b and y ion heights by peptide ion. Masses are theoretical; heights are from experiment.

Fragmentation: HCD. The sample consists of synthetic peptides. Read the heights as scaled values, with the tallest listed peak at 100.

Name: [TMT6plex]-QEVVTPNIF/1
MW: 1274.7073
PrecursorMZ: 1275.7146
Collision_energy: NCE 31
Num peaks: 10
358.229 11 b1
487.271 46 b2
490.266 7 y4
586.340 67 b3
591.314 4 y5
685.408 90 b4
786.456 100 b5
883.509 1 b6
997.552 20 b7
1110.636 12 b8

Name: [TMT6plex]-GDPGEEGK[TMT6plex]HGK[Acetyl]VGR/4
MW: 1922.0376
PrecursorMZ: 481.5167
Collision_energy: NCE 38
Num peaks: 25
175.119 14 y1
232.140 7 y2
331.209 10 y3
348.201 16 y6(2+)
370.563 19 y8(3+)
402.219 100 b2
413.577 14 y9(3+)
455.910 5 b9(3+)
474.917 7 b10(3+)
475.598 5 y11(3+)
501.314 9 y4
507.949 35 y12(3+)
526.830 6 y7(2+)
531.619 5 b11(3+)
555.341 32 y8(2+)
556.293 26 b4
558.336 47 y5
614.832 23 b8(2+)
619.862 19 y9(2+)
683.362 8 b9(2+)
684.383 7 y10(2+)
685.335 17 b5
695.395 15 y6
712.894 18 y11(2+)
814.378 5 b6

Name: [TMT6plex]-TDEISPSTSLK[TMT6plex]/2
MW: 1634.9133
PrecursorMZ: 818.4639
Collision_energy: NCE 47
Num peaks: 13
331.218 18 b1
376.276 34 y1
446.245 100 b2
489.360 8 y2
575.287 63 b3
576.392 7 y3
677.440 3 y4
688.371 11 b4
764.472 2 y5
775.404 7 b5
861.524 4 y6
948.556 2 y7
959.488 1 b7

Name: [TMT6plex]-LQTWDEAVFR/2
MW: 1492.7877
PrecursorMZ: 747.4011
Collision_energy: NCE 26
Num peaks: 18
175.119 32 y1
322.187 5 y2
343.254 42 b1
421.256 3 y3
471.313 21 b2
492.293 33 y4
572.361 10 b3
621.336 100 y5
736.362 7 y6
758.440 8 b4
873.467 96 b5
922.442 8 y7
1002.509 33 b6
1023.489 18 y8
1073.547 20 b7
1151.548 36 y9
1172.615 34 b8
1319.683 21 b9

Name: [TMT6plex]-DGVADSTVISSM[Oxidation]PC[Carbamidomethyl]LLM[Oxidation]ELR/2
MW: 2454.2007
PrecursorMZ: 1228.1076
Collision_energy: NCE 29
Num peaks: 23
175.119 13 y1
288.203 14 y2
345.197 37 b1
402.219 8 b2
417.246 3 y3
501.287 28 b3
564.281 3 y4
572.324 15 b4
687.351 100 b5
774.383 15 b6
790.449 2 y6
875.431 18 b7
974.499 40 b8
1047.533 20 y8
1087.583 45 b9
1174.615 24 b10
1261.647 10 b11
1281.600 4 y10
1368.632 15 y11
1408.683 13 b12
1481.716 11 y12
1768.864 17 y15
1891.934 5 b16

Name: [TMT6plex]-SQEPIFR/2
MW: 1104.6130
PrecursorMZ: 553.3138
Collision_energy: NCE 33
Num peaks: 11
175.119 90 y1
317.202 16 b1
322.187 8 y2
445.261 16 b2
532.324 75 y4
574.303 100 b3
661.367 3 y5
671.356 9 b4
784.440 33 b5
789.425 5 y6
931.509 13 b6

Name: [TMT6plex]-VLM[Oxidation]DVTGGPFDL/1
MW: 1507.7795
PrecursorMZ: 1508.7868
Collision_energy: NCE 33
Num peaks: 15
329.239 70 b1
442.323 67 b2
491.250 18 y4
548.271 9 y5
589.358 16 b3
605.293 5 y6
704.385 100 b4
706.341 11 y7
803.453 46 b5
805.409 2 y8
904.501 35 b6
961.523 23 b7
1018.544 37 b8
1262.665 4 b10
1377.692 18 b11

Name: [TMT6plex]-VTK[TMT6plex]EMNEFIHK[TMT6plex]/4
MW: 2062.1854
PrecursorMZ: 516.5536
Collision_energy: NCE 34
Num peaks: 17
257.171 77 y2(2+)
313.713 11 y3(2+)
329.239 2 b1
376.276 46 y1
387.247 8 y4(2+)
394.276 5 b3(2+)
458.797 17 b4(2+)
513.335 85 y2
524.317 20 b5(2+)
563.313 4 b10(3+)
578.992 2 y10(3+)
581.339 35 b6(2+)
626.419 13 y3
645.860 100 b7(2+)
719.394 64 b8(2+)
773.487 2 y4
775.936 18 b9(2+)

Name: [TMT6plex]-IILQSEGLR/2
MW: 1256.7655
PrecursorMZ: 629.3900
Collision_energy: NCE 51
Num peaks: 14
175.119 91 y1
288.203 5 y2
343.254 100 b1
345.224 30 y3
456.338 83 b2
458.267 4 y8(2+)
474.267 4 y4
561.299 6 y5
569.422 35 b3
689.358 2 y6
697.481 14 b4
784.513 3 b5
802.442 4 y7
915.526 5 y8

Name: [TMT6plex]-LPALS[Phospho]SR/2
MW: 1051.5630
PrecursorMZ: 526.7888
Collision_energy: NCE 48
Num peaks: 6
175.119 88 y1
262.151 18 y2
343.254 100 b1
440.307 14 b2
511.344 36 b3
624.428 3 b4

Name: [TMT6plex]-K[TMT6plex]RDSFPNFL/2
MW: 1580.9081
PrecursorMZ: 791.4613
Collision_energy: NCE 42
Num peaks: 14
132.102 7 y1
279.170 30 y2
473.298 44 b4(2+)
490.266 22 y4
546.832 30 b5(2+)
587.428 19 b1
595.358 30 b6(2+)
652.380 100 b7(2+)
725.914 15 b8(2+)
858.556 13 b3
945.588 6 b4
995.495 9 y8
1092.657 7 b5
1303.752 11 b7